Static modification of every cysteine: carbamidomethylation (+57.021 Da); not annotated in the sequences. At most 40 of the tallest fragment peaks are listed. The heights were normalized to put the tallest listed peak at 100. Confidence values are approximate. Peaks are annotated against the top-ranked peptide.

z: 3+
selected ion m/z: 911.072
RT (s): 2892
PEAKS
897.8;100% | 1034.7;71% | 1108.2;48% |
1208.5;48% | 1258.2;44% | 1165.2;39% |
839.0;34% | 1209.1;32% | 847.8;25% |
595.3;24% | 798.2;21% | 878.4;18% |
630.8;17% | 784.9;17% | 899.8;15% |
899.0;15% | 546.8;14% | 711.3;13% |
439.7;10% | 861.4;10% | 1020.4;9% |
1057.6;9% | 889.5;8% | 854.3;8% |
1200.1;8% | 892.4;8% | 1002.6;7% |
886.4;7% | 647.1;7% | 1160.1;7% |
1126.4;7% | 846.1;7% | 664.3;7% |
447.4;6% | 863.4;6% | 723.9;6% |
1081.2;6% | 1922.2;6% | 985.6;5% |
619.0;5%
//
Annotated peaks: 711.3 [y6+] | 878.4 [y7+] | 439.7 [y7++] | 595.3 [y10++] | 630.8 [y11++] | 723.9 [y13++] | 847.8 [y15++] | 1034.7 [y18++] | 1165.2 [y20++] | 1208.5 [y21++] | 1258.2 [y22++] | 664.3 [b6+] | 861.4 [y7-NH3+] | 447.4 [y8-H3PO4++] | 863.4 [y16-H3PO4++] | 619.0 [y17-H3PO4+++] | 985.6 [y18-H3PO4++] | 1020.4 [b9-NH3+] | 546.8 [y9++ or y10-H3PO4++] | 839.0 [y22+++ or y15-H2O++] | 1108.2 [y19++ or b20++]
Match: TDVSNFDEEFTGEAPTLS(+79.97)PPRDAR
Assignment confidence: 0.98
Not ruled out: -
Chemical formula: C113H172N31O46P
Calculated mass: 2730.1810 Da
Share of listed intensity explained: 61%
Bond coverage: 10 of 23
From protein: Serine/threonine-protein kinase N1 (Pkn1, P70268)
Position in protein: 903-926
Observed mass: 2730.194 Da
Order not shown by the fragments: T1-D2, N5-F6, D7-E9, F10-T11, G12-E13, P15-L17, P19-R24

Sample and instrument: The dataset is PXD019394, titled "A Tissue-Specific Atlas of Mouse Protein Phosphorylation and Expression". Species of origin: Mus musculus. Recorded for this sample: run type: fraction series; material: testis; extract: phosphopeptides, SCX-IMAC enrichment; fraction: 7. Protein digestion was performed with trypsin. Peptides were fragmented with CID and the spectra were recorded on LTQ Orbitrap. Fragments were measured at unit resolution, so match them within 0.5 m/z.